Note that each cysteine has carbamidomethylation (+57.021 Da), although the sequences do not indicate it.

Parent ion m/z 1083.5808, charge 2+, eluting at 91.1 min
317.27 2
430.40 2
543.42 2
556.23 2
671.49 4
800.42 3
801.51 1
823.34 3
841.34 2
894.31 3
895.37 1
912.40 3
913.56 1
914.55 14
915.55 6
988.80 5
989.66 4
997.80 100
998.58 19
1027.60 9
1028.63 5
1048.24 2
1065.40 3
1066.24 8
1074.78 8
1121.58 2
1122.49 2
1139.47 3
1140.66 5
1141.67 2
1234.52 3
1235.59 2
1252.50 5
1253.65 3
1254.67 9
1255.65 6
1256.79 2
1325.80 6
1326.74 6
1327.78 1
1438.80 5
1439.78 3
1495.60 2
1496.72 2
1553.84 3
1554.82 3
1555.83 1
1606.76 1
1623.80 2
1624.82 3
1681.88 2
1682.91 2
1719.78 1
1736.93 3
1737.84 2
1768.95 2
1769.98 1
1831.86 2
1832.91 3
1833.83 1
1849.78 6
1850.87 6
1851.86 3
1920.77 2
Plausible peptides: {"ATPGASGADLANLINEGALIAAR": 0.99}
Modifications: none; Chemical formula: C92H156N28O32; Theoretical neutral mass: 2165.1440 Da; Matched intensity: 78%; Bond coverage: 15 of 22; Taxon: Borreliella burgdorferi; Residues the ladder does not order: A1-T2, P3-A5, S6-G7, G17-A18, A21-R23
Fragment matches:
* 317.27 = y3
* 543.42 = y5
* 671.49 = y7
* 800.42 = y8
* 914.55 = y9
* 1027.60 = y10
* 1140.66 = y11
* 1254.67 = y12
* 1325.80 = y13
* 1438.80 = y14
* 1553.84 = y15
* 1624.82 = y16
* 1768.95 = y18
* 997.80 = y21^2
* 912.40 = b11
* 1139.47 = b13
* 1252.50 = b14
* 1623.80 = b18
* 1736.93 = b19
* 1849.78 = b20
* 823.34 = b10-H2O
* 894.31 = b11-H2O
* 1121.58 = b13-H2O
* 1234.52 = b14-H2O
* 1832.91 = b20-NH3
* 1074.78 = precursor-H2O^2
* 801.51 = y8 isotope
* 895.37 = b11-H2O isotope
* 913.56 = b11 isotope
* 915.55 = y9 isotope
* 1028.63 = y10 isotope
* 1141.67 = y11 isotope
* 1253.65 = b14 isotope
* 1255.65 = y12 isotope
* 1326.74 = y13 isotope
* 1439.78 = y14 isotope
* 1554.82 = y15 isotope
* 1737.84 = b19 isotope
* 1769.98 = y18 isotope
* 1833.83 = b20-NH3 isotope
* 1850.87 = b20 isotope

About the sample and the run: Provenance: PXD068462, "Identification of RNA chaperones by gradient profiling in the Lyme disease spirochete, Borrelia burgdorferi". The sample originates from Borreliella burgdorferi. Experimental condition: run type: fraction series; strain: B31-5A4; material: cell lysate; medium: BSK-II medium; extract: glycerol gradient 10-40% fraction; fraction: fraction 5. The peptides come from proteins digested with trypsin. For these measurements the instrument was LTQ Orbitrap Velos and fragmentation was done by CID. MS2 resolution: low (0.5 m/z tolerance).